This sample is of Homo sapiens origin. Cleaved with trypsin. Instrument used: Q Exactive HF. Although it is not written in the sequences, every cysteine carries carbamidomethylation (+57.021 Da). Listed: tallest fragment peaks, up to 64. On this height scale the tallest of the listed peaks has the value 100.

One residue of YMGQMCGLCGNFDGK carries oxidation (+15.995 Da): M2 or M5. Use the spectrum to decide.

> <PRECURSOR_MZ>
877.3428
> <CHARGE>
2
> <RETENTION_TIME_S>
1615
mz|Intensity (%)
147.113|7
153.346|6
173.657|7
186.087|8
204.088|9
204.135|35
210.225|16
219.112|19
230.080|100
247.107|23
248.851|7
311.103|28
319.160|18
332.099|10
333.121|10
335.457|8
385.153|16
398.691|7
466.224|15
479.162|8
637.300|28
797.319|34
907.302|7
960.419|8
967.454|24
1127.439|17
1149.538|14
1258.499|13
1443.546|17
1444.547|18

Supporting ion data: b_2+ at 311.103 and y_11+ at 1258.499. Fit: M2, not M5. Site assignment: M2 (YM(+15.99)GQMCGLCGNFDGK).

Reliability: 0.99
Identified fragments: y_2+ at 204.135; y_7+ at 797.319; b_2+ at 311.103; y_6+ at 637.300; b_2-CH4SO+ at 247.107; y_3+ at 319.160; y_10+ at 1127.439; y_4+ at 466.224; y_11+ at 1258.499; CGN internal at 332.099; M(+15.99)GQ internal at 333.121; b_4-NH3+ at 479.162; y_1+ at 147.113